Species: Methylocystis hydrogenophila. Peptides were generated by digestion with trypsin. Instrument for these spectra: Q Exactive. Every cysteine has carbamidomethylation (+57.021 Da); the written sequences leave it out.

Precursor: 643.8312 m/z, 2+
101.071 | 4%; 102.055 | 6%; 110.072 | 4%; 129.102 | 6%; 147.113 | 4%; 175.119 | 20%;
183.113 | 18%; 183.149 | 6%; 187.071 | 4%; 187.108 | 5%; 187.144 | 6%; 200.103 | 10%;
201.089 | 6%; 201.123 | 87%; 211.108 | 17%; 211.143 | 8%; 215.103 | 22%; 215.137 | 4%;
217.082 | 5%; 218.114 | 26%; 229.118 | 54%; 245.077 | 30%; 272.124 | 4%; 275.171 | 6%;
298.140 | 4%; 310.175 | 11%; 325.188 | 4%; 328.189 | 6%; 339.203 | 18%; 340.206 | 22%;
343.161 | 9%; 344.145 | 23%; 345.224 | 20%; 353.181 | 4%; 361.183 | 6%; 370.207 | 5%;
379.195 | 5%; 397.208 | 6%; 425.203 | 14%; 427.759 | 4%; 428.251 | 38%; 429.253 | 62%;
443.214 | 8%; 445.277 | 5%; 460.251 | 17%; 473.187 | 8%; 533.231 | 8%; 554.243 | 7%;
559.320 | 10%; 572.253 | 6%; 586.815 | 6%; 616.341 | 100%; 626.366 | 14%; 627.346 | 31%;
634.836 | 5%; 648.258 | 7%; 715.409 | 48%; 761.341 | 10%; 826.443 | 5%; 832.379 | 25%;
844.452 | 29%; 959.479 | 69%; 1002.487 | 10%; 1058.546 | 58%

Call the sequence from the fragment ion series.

The neutral mass of the precursor (m/z 643.8312, 2+) is 1285.648 Da.

The y series goes from the C-terminus, and its starting value is water plus a proton (19.018):
y1 175.119: +156.101 = R
y3 345.224: +170.105 = maybe A + V, or G + L/I; order not shown
y4 460.251: +115.027 = D
y5 559.320: +99.069 = V
y6 616.341: +57.021 = G
y7 715.409: +99.068 = V
y8 844.452: +129.043 = E
y9 959.479: +115.027 = D
y10 1058.546: +99.067 = V
The gap from the last y ion to the whole peptide (MH+) is 228.11, which corresponds to maybe D + L/I, or E + V, or M + P; order not shown

b series, N-terminal residue first, counted from a proton (1.007):
b2 229.118: +228.111 = maybe D + L/I, or E + V, or M + P; order not shown
b3 328.189: +99.071 = V
b4 443.214: +115.025 = D
b5 572.253: +129.039 = E

That gives {228.111}VDEVGVD{170.105}R; these steps do not settle the rest.

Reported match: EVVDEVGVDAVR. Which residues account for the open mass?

EV accounts for the 228.111 gap (calc. 228.111).
AV accounts for the 170.105 gap (calc. 170.106).
Calculated mass 1285.651 Da; observed 1285.648 Da.

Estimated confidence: 99%
Fragment ions: a1 (102.055) | y1 (175.119) | internal-VD-CO (187.108) | a2 (201.123) | b2-H2O (211.108) | internal-VD (215.103) | internal-DE-CO (217.082) | b2 (229.118) | internal-DE (245.077) | internal-GVD (272.124) | b3-H2O (310.175) | b3 (328.189) | internal-VDE (344.145) | y3 (345.224) | b4-H2O (425.203) | b4 (443.214) | y4 (460.251) | b5-H2O (554.243) | y5 (559.320) | b5 (572.253) | y6 (616.341) | y7 (715.409) | y8-H2O (826.443) | y8 (844.452) | y9 (959.479) | y10 (1058.546)
Likely also present: ADVGIALDGDADR/2 at m/z 644.31, with b2 (187.071) | b4 (343.161) | y3 (361.183) | y5 (533.231) | y6 (648.258) | y7 (761.341) | y8 (832.379) | y10 (1002.487)